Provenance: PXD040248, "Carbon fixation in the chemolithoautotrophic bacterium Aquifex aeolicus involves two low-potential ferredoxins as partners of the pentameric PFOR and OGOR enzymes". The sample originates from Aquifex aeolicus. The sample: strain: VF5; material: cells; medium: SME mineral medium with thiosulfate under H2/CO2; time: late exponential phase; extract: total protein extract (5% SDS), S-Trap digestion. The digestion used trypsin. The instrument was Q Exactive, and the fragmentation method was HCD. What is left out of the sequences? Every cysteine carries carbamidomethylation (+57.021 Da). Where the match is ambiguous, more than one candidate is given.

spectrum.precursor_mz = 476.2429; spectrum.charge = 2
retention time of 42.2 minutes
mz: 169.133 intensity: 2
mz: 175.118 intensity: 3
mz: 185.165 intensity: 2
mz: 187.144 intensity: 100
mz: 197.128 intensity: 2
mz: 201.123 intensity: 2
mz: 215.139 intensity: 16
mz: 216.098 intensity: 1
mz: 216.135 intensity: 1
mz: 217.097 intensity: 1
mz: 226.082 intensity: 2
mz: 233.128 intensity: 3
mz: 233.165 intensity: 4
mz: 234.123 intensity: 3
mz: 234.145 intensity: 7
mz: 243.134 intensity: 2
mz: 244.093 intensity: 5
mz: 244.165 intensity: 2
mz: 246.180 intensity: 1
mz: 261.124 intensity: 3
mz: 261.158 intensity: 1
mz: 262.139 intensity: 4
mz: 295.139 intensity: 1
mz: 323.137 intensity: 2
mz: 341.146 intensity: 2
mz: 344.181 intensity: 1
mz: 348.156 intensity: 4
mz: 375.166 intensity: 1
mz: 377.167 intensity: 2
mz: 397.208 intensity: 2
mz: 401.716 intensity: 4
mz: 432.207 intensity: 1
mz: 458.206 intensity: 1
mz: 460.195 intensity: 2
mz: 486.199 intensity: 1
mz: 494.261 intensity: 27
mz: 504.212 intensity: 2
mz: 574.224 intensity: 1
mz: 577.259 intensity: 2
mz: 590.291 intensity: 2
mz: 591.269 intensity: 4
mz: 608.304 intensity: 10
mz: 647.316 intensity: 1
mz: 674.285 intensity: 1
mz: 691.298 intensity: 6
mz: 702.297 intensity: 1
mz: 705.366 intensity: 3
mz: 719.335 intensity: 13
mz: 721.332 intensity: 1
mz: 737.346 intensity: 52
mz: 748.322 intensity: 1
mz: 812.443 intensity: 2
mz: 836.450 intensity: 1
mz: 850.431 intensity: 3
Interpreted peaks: 234.15 y2, 397.21 y3, 494.26 y4, 608.30 y5, 737.35 y6, 850.43 y7, 215.14 b2, 344.18 b3, 216.14 y2-H2O, 590.29 y5-H2O, 719.34 y6-H2O, 197.13 b2-H2O, 187.14 a2, 216.10 EN-CO internal, 226.08 EN-H2O internal, 233.13 PY-CO internal, 243.13 IE internal, 244.09 EN internal, 261.12 PY internal, 323.14 ENP-H2O internal, 341.15 ENP internal, 348.16 PYS internal, 375.17 NPY internal, 504.21 ENPY internal
Top hit: TIENPYSK 0.99
Modified residues: none | Calculated mass: 950.4709 Da | Measured neutral mass: 950.471 Da | Residues the ladder does not order: S7-K8